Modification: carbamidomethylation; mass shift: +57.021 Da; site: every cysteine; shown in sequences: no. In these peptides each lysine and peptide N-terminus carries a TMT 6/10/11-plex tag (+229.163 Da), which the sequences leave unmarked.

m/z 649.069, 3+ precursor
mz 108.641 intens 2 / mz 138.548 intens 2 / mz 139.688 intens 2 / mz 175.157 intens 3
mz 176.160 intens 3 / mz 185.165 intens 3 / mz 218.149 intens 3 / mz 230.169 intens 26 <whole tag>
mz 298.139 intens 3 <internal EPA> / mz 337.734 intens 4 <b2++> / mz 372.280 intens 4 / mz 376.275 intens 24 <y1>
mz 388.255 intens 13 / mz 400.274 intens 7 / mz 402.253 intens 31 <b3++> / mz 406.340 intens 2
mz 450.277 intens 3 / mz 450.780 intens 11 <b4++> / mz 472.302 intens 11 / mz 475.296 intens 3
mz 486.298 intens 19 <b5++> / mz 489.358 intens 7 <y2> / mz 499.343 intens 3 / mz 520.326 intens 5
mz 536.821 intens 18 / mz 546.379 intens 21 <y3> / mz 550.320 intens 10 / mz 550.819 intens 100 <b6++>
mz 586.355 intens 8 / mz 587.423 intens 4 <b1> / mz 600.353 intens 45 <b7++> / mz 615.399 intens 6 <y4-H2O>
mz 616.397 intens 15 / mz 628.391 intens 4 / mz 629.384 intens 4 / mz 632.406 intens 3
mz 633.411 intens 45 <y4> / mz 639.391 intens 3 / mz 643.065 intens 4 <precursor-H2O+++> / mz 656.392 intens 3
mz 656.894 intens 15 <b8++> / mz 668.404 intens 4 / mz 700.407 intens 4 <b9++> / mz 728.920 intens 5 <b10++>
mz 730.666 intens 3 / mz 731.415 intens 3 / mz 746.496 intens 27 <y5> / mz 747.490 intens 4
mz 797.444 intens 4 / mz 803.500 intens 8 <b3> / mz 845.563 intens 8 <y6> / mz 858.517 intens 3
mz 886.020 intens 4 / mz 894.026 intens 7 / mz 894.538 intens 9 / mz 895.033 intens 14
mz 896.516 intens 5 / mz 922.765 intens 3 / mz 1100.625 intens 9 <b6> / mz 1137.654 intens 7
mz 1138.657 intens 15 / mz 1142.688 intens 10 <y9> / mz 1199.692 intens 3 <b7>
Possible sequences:
  KSEPAEVLSGIK (prob. 99%)
Mods: only the fixed ones
Formula: C79[13C]12H156N17[15N]3O25
Bond coverage: 11 of 11
From protein: Marker of proliferation Ki-67 (MKI67, A0A8V0XI12)
Neutral mass: 1944.185 Da
Residues the ladder does not order: none

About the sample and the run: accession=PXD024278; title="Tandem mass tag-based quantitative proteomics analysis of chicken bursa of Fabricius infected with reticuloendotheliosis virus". The sample under study is from Gallus gallus. The sample: strain: specific-pathogen-free chicken; material: bursa of Fabricius; fraction: 5. Protein cleavage by trypsin. Fragmentation was carried out by HCD, with Q Exactive Plus as the instrument.